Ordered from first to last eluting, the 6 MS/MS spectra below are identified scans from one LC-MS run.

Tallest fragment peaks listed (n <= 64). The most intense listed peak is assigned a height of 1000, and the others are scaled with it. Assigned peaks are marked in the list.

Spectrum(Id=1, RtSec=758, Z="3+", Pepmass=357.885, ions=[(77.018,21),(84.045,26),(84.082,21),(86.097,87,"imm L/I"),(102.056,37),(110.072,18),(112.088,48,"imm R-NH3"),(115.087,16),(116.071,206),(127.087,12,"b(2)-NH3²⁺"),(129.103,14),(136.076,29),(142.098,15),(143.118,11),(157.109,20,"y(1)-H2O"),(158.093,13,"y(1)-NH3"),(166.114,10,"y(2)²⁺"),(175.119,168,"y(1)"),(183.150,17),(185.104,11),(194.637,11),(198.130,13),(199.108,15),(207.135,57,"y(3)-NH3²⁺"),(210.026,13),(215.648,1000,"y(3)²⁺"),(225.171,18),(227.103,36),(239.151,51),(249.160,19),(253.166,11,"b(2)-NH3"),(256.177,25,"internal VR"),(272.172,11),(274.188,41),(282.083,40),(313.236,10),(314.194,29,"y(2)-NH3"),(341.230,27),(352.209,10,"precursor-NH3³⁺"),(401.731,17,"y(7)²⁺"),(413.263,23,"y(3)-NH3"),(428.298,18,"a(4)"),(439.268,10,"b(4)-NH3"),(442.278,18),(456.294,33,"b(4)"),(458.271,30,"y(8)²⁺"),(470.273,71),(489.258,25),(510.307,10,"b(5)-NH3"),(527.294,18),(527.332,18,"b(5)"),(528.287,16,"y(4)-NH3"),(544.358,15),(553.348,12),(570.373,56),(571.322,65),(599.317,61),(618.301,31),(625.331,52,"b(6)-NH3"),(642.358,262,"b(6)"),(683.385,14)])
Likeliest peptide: RLSVADVRR
Reliability: 99%

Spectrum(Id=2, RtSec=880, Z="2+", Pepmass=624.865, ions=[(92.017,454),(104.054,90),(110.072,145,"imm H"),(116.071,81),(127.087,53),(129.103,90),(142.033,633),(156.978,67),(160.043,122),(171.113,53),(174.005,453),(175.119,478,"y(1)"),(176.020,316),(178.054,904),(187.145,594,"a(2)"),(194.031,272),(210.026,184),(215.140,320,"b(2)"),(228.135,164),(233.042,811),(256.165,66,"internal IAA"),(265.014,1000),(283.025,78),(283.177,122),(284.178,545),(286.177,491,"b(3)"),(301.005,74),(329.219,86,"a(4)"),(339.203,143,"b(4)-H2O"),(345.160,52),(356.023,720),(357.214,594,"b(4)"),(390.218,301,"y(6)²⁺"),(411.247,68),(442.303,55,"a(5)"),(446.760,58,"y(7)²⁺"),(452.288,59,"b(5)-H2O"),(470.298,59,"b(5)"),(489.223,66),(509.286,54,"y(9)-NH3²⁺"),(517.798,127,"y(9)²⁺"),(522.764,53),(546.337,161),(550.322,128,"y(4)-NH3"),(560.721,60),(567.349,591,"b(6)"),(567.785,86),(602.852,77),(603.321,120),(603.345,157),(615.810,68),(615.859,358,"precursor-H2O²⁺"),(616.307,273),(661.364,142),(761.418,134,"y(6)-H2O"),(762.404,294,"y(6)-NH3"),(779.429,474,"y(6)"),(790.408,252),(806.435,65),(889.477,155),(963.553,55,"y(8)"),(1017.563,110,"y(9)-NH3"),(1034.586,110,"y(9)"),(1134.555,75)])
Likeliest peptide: TIAAIPDHRVR
Reliability: 99%

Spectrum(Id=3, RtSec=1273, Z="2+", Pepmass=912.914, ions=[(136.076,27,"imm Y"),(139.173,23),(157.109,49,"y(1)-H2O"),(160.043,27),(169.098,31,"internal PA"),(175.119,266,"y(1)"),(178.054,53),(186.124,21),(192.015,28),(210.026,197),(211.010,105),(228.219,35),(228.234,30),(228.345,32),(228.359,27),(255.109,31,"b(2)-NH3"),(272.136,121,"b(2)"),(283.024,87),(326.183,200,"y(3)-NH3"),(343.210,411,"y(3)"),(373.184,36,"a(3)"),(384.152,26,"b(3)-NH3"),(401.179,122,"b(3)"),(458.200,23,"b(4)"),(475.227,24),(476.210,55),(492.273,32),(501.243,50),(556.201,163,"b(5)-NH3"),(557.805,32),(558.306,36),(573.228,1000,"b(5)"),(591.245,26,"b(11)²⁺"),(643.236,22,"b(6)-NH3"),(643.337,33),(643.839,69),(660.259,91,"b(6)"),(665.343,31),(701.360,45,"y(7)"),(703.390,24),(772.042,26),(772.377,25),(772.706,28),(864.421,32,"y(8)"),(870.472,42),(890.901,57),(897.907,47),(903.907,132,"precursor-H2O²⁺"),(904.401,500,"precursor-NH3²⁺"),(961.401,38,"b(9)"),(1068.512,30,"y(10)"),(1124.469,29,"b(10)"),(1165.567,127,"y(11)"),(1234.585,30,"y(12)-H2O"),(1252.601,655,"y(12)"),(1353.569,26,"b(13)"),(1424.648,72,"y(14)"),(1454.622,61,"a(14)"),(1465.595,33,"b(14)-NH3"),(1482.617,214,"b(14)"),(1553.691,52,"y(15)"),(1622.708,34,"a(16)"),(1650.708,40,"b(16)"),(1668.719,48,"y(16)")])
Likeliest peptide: RDEGDSPGFYGATEPAR
Reliability: 99%

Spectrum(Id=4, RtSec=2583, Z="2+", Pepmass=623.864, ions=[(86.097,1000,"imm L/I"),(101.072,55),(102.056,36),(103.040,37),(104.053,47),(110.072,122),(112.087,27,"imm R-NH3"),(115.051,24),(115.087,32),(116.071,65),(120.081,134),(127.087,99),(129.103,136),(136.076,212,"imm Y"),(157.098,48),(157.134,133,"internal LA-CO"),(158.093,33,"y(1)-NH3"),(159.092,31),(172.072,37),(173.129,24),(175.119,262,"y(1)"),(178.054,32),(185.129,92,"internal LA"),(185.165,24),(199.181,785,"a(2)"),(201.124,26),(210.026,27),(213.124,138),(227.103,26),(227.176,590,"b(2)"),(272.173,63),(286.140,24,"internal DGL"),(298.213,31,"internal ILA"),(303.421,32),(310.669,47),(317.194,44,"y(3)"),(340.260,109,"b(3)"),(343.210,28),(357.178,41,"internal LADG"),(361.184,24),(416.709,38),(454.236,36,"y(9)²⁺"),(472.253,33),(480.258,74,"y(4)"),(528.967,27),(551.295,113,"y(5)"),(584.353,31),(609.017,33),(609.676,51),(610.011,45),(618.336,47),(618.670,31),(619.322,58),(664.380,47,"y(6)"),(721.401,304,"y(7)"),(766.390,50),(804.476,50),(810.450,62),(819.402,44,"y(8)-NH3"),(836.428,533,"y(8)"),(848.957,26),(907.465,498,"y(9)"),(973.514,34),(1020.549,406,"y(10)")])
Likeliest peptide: LILADGLAYAAR
Reliability: 99%
Further peaks fit a co-eluting peptide: QRVVTPEYMFFEAPR, 3+, precursor 623.98. Ions: 272.173 (y(2)), 343.210 (y(3)), 472.253 (y(4)), 584.353 (b(5)), 619.322 (y(5)), 766.390 (y(6)), 810.450 (b(7)), 973.514 (b(8))

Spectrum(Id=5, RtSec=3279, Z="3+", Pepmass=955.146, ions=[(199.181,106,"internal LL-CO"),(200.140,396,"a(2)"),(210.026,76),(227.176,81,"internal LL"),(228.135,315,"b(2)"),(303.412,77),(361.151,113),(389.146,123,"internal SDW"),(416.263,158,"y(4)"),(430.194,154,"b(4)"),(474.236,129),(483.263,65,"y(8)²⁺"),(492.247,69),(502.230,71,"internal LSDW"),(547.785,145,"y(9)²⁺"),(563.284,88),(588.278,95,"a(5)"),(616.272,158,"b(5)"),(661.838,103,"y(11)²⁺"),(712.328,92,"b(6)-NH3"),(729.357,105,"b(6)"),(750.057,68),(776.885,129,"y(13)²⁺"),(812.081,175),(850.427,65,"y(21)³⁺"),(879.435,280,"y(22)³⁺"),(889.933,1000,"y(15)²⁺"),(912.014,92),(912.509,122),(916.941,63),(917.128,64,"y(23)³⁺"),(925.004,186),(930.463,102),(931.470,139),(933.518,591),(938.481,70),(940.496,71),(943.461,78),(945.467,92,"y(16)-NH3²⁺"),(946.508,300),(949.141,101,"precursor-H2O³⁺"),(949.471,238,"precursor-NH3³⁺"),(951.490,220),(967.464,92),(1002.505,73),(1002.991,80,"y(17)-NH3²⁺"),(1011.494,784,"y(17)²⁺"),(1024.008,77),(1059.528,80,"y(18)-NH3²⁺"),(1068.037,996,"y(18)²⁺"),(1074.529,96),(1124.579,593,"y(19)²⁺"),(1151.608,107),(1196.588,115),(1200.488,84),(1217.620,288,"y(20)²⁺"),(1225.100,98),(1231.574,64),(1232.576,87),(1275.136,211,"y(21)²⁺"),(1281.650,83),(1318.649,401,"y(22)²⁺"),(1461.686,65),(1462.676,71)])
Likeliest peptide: NLSDWLLDKPETEVEERYTELGAR
Reliability: 99%

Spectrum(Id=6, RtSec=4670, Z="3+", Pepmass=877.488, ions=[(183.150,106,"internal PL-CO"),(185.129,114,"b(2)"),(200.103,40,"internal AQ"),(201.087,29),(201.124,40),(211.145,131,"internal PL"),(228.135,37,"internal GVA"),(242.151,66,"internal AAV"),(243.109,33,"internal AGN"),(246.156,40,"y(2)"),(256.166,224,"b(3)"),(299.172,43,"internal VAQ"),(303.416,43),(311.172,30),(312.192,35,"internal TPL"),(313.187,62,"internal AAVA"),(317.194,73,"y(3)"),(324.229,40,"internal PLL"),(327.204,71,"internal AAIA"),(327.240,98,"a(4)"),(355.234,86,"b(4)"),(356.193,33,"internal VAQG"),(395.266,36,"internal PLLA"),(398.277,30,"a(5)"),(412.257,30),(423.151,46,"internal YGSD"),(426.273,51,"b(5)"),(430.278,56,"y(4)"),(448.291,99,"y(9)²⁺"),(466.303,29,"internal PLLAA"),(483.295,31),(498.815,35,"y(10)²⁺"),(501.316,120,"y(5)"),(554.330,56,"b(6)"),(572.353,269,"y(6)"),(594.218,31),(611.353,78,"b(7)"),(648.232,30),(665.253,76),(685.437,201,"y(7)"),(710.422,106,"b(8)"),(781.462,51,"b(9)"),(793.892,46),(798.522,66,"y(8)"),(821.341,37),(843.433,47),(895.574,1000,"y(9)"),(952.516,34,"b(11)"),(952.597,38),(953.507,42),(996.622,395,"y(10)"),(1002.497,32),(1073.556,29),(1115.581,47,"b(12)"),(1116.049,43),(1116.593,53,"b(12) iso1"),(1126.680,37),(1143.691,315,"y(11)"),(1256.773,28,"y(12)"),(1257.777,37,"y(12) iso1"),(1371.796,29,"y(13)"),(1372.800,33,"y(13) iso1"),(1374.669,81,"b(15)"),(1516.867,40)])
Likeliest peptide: LAAVAQGVAGNYGSDLFTPLLAAIAAR
Reliability: 99%

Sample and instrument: Species sampled: Candidatus Nitrospira inopinata. Proteomics of the comammox bacterium Nitrospira inopinata grown on guanidine or ammonium as sole substrate. The design compares protein expression between the two substrate treatments, with replicate cultures. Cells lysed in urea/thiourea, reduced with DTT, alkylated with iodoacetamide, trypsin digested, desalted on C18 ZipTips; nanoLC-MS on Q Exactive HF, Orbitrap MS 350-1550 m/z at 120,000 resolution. Protein cleavage by trypsin. The peptide ions were fragmented by HCD; the mass spectrometer was Q Exactive HF.